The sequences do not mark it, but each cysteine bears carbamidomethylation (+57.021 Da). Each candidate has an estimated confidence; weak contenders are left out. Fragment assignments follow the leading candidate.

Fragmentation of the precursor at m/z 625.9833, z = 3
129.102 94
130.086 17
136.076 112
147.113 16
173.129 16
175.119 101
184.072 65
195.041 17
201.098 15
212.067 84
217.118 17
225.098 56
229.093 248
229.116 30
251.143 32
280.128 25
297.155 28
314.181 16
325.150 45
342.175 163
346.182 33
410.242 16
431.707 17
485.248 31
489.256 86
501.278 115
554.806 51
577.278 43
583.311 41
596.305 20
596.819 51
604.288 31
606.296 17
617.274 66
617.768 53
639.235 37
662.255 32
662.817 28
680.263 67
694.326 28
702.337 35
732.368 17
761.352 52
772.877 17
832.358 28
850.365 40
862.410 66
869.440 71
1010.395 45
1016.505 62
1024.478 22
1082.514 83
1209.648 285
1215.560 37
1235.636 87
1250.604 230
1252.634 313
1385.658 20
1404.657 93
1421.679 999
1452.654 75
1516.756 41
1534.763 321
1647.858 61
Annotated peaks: 175.119: y1 +R | 489.256: y3 +WQ | 604.288: y4 +D | 732.368: y5 +K | 869.440: y6 +H | 1016.505: y7 +F | 577.278: y8^2 +H | 662.817: y10^2 +NG | 1421.679: y11 +P | 1534.763: y12 +I | 1647.858: y13 +I | 229.093: b2 +NN | 342.175: b3 +I | 1404.657: y11-17 | 702.337: y11-18^2 | 1516.756: y12-18 | 212.067: b2-17 | 325.150: b3-17 | 201.098: a2 | 314.181: a3
Leading candidate: NNIIPNGHFHKDWQR
Assignment confidence: almost certain
Modifications: none
Formula: C84H122N28O22
Calculated monoisotopic mass: 1874.9288 Da
Matched intensity: 50%
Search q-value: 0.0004
Neutral mass: 1874.928 Da
Order taken from the database: N6-G7, W13-Q14

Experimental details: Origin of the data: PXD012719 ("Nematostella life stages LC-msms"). Sampled organism(s): Nematostella vectensis. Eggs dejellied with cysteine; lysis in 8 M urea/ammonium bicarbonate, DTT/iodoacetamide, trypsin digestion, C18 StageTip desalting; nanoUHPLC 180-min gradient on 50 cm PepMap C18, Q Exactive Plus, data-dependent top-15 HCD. The protein sample was treated with trypsin for digestion. Peaks come from MaxQuant's processed lists, in which most multiply charged fragments are given as 1+.